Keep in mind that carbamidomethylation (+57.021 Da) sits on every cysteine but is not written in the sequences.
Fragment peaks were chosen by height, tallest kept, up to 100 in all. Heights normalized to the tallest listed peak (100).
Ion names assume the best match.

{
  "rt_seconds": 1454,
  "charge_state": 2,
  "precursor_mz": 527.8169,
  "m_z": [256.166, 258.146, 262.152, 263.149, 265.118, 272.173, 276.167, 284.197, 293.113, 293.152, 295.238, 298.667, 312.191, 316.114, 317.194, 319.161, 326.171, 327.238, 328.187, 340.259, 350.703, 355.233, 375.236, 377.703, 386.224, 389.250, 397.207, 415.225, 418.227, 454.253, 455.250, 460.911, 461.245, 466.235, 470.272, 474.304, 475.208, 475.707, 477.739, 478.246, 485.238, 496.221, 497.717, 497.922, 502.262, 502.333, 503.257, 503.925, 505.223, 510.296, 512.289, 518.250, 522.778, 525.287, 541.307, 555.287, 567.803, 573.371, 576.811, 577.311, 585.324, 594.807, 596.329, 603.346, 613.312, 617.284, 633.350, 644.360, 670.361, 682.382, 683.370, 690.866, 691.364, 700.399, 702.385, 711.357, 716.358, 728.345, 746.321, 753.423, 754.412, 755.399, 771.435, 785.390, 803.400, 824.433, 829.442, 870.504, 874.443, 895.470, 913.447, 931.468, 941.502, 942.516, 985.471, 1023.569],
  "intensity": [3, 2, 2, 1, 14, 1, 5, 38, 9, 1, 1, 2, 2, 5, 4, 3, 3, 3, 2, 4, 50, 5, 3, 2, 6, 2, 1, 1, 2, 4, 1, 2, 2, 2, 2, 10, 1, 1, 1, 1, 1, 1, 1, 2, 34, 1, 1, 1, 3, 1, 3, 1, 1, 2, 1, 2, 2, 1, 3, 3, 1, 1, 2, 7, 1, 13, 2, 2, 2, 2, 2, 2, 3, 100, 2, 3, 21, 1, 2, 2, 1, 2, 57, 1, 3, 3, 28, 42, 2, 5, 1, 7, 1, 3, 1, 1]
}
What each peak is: {"y(2)": 262.152, "b(3)": 284.197, "internal-PEV": 326.171, "a(4)": 327.238, "y(6)^2": 350.703, "b(4)": 355.233, "y(3)": 375.236, "y(7)^2": 386.224, "internal-VAPE": 397.207, "y(4)": 474.304, "y(5)": 603.346, "y(6)-H2O": 682.382, "y(6)-NH3": 683.370, "y(6)": 700.399, "y(7)-H2O": 753.423, "y(7)-NH3": 754.412, "y(7)": 771.435, "y(8)": 870.504}
Call: ALVAPEVLSR
Conf.: very strong
PTMs: none | Elemental formula: C47H83N13O14 | Bonds covered: 7 of 9 | Source protein: Serine aminopeptidase S33 domain-containing protein (MXAN_3284, Q1D790) | Location: 138-147 | Protein's organism: Myxococcus xanthus | Precursor neutral mass: 1053.619 Da | Peptide ends: one end was not made by the enzyme | Order taken from the database: A1-L2, S9-R10

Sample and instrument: Species of origin: Myxococcus xanthus DK 1622. Recorded for this sample: strain: DK1622 background; material: cells. The peptides come from proteins digested with trypsin. The mass spectrometer used was Orbitrap Exploris 480, with HCD as the fragmentation method.